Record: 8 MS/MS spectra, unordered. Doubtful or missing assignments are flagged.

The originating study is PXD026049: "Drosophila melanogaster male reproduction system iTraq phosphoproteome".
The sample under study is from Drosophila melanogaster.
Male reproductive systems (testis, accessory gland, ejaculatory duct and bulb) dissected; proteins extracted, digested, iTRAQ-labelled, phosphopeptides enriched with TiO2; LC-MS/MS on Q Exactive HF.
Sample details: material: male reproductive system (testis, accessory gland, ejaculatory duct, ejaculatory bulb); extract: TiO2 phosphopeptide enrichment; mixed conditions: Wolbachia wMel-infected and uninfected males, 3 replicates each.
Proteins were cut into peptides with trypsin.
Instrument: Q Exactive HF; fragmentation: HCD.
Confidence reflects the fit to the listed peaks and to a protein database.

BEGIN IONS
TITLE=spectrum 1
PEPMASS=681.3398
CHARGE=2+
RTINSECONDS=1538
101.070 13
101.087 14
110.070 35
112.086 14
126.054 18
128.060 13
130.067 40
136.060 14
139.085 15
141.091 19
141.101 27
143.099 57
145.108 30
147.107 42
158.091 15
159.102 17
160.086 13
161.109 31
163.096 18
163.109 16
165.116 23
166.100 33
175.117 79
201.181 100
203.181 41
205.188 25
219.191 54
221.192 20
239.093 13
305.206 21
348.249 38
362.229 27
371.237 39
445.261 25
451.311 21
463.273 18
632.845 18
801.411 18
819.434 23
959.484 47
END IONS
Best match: (+304.21)-GTPTYS(+79.97)PVR
Confidence: possible
Not ruled out: (+304.21)-GT(+79.97)PTYSPVR (unlikely); (+304.21)-GTPT(+79.97)YSPVR (unlikely)
The site of the modification is ambiguous.
Precursor neutral mass: 1360.665 Da
Peaks accounted for for the first candidate:
immonium R-NH3: 112.086
y1-NH3: 158.091
y1: 175.117
b1: 362.229
y3: 371.237
b2: 463.273
y7-H3PO4: 801.411

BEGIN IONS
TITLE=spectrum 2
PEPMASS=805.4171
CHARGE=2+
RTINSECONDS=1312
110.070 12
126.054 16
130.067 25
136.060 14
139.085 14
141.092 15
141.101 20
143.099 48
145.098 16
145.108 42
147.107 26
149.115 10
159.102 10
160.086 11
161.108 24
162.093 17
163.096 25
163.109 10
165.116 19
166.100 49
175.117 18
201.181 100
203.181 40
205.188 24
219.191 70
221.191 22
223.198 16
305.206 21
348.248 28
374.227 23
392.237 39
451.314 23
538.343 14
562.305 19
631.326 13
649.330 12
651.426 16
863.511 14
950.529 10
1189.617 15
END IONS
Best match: (+304.21)-SST(+79.97)SPDLSK(+304.21)
Confidence: unlikely
Not ruled out: (+304.21)-SS(+79.97)TSPDLSK(+304.21) (unlikely); (+304.21)-S(+79.97)STSPDLSK(+304.21) (unlikely); (+304.21)-SSTS(+79.97)PDLSK(+304.21) (unlikely)
The site of the modification is ambiguous.
Precursor neutral mass: 1608.820 Da
Peaks accounted for for the first candidate:
b1: 392.237
y1: 451.314
y2: 538.343
b3-H3PO4: 562.305
b4-H3PO4: 649.330
y3: 651.426
y5: 863.511
y6: 950.529

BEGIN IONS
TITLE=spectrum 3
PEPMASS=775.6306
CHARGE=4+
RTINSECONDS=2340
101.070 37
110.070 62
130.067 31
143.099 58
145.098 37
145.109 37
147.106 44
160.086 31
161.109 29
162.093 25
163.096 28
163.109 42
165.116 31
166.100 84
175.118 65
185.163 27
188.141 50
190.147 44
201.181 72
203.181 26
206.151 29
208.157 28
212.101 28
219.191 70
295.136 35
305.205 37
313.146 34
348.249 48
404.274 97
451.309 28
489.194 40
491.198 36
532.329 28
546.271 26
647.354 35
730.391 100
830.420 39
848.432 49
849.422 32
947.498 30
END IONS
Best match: (+304.21)-VQDNSVLVEGNHEEREDDHGFITR
Confidence: probable
Not ruled out: -
Modifications: an iTRAQ 8-plex tag on the N-terminus
Molecular formula: C123[13C]7H203N40[15N]O47
Monoisotopic mass: 3098.4960 Da
Bond coverage: 7 of 23
Precursor neutral mass: 3098.493 Da
Peaks accounted for:
immonium Q: 101.070
immonium H: 110.070
y1: 175.118
b1: 404.274
b2: 532.329
b3: 647.354
y6: 730.391
b5-H2O: 830.420
b5: 848.432
b6: 947.498

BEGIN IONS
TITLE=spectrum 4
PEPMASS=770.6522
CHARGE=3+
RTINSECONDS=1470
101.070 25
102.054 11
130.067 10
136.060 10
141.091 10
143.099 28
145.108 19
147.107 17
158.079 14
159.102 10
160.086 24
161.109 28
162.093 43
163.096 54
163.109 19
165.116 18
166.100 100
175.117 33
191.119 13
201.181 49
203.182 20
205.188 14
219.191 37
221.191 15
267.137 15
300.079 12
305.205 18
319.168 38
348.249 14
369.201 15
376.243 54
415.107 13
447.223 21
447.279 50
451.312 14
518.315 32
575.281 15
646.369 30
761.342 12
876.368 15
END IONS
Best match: (+304.21)-AAAQFDS(+79.97)DDEDDAQQGSR
Confidence: confident
Not ruled out: -
Modifications: an iTRAQ 8-plex tag on the N-terminus and phosphorylation on S7
Molecular formula: C82[13C]7H137N27[15N]O42P
Monoisotopic mass: 2308.9388 Da
Bond coverage: 10 of 17
Precursor neutral mass: 2308.935 Da
Peaks accounted for:
immonium Q: 101.070
immonium E: 102.054
y3++: 160.086
y1: 175.117
y3: 319.168
a1: 348.249
b1: 376.243
y4: 447.223
b2: 447.279
b3: 518.315
y5: 575.281
b4: 646.369
y7: 761.342
y8: 876.368

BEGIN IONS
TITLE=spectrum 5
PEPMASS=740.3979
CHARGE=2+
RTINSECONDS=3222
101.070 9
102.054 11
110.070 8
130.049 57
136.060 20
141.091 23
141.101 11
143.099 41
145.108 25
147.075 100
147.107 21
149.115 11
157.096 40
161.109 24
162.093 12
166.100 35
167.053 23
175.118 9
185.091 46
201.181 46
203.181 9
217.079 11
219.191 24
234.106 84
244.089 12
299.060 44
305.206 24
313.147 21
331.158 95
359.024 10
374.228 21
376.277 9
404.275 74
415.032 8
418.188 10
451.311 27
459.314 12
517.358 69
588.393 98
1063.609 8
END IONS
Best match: (+304.21)-VLAPTEFSPSQ
Confidence: probable
Not ruled out: -
Modifications: an iTRAQ 8-plex tag on the N-terminus
Molecular formula: C60[13C]7H106N15[15N]O21
Monoisotopic mass: 1478.7924 Da
Bond coverage: 7 of 10
Precursor neutral mass: 1478.781 Da
Peaks accounted for:
immonium Q: 101.070
immonium E: 102.054
y1-NH3: 130.049
y1: 147.075
internal SP-CO: 157.096
internal SP: 185.091
y2-NH3: 217.079
y2: 234.106
y3-H2O: 313.147
y3: 331.158
a1: 376.277
b1: 404.275
y4: 418.188
b2: 517.358
b3: 588.393

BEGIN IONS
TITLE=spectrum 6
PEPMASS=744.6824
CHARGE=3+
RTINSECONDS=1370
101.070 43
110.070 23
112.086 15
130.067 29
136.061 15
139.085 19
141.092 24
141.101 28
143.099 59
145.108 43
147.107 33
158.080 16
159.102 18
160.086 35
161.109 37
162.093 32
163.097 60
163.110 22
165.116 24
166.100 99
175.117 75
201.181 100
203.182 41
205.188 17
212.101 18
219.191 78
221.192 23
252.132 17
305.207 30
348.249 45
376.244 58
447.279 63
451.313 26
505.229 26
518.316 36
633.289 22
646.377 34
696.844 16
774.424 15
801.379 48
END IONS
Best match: (+304.21)-AAAQQT(+79.97)FGGNTPAQTNDR
Confidence: possible
Not ruled out: (+304.21)-AAAQQTFGGNT(+79.97)PAQTNDR (unlikely)
The site of the modification is ambiguous.
Precursor neutral mass: 2231.025 Da
Peaks accounted for for the first candidate:
immonium Q: 101.070
immonium R-NH3: 112.086
y1: 175.117
whole tag: 305.207
a1: 348.249
b1: 376.244
b2: 447.279
y4: 505.229
b3: 518.316
y5: 633.289
b4: 646.377
b5: 774.424
y7: 801.379

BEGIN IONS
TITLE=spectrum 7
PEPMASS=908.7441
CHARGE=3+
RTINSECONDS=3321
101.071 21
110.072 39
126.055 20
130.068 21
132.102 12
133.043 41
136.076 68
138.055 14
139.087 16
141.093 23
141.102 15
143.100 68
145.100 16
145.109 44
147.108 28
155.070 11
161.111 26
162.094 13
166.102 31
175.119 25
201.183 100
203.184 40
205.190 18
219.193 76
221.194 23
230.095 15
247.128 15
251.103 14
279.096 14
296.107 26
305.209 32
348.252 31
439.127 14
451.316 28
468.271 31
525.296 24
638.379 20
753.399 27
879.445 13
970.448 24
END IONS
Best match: (+304.21)-YGIDGC(+57.02)PC(+57.02)TNK(+304.21)S(+79.97)LC(+57.02)YDL
Confidence: possible
Not ruled out: (+304.21)-YGIDGC(+57.02)PC(+57.02)T(+79.97)NK(+304.21)SLC(+57.02)YDL (unlikely); (+304.21)-YGIDGC(+57.02)PC(+57.02)TNK(+304.21)SLC(+57.02)Y(+79.97)DL (unlikely)
The site of the modification is ambiguous.
Precursor neutral mass: 2723.210 Da
Peaks accounted for for the first candidate:
y1: 132.102
immonium C(cam): 133.043
immonium Y: 136.076
y2: 247.128
whole tag: 305.209
b1: 468.271
b2: 525.296
b3: 638.379
b4: 753.399
b6: 970.448

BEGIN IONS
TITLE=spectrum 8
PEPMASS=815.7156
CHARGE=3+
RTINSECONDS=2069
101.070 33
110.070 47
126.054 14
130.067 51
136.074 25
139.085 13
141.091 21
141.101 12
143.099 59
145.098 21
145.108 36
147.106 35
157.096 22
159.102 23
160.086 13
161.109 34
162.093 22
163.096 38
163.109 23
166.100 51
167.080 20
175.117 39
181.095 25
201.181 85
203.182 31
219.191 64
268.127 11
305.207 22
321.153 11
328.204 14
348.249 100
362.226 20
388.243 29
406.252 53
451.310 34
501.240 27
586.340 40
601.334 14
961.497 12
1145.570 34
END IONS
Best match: (+304.21)-TPT(+79.97)PPGS(+79.97)PTPSTSTAAQNLR
Confidence: possible
Not ruled out: (+304.21)-T(+79.97)PTPPGS(+79.97)PTPSTSTAAQNLR (unlikely); (+304.21)-TPT(+79.97)PPGSPT(+79.97)PSTSTAAQNLR (unlikely); (+304.21)-TPT(+79.97)PPGSPTPS(+79.97)TSTAAQNLR (unlikely)
The site of the modification is ambiguous.
Precursor neutral mass: 2444.125 Da
Peaks accounted for for the first candidate:
immonium Q: 101.070
y1: 175.117
b3-H3PO4: 586.340
y5: 601.334
y9: 961.497
y11: 1145.570